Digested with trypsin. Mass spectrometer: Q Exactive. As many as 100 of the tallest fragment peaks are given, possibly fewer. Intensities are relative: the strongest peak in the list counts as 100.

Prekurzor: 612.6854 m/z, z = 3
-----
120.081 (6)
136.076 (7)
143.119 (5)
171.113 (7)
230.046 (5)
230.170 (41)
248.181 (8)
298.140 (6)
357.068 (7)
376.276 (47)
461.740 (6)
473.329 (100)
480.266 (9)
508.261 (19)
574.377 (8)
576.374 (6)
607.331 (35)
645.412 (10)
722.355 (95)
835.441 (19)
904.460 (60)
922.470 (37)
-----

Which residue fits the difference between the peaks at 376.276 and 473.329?
The step is 97.053; proline (P) has residue mass 97.053 and matches it.

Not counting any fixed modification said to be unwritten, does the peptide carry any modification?
Affirmative: a TMT 6/10/11-plex tag on the N-terminus and a TMT 6/10/11-plex tag on K13.

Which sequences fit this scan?
(tmt)-DYVDISVAVATPK(tmt)
Probability correct: 99%

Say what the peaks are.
[(136.076, "imm. Y"), (143.119, "internal VA-28"), (171.113, "internal VA"), (230.170, "tag ion"), (376.276, "y1"), (473.329, "y2"), (480.266, "a2"), (508.261, "b2"), (574.377, "y3"), (607.331, "b3"), (645.412, "y4"), (722.355, "b4"), (835.441, "b5"), (904.460, "b6-18"), (922.470, "b6")]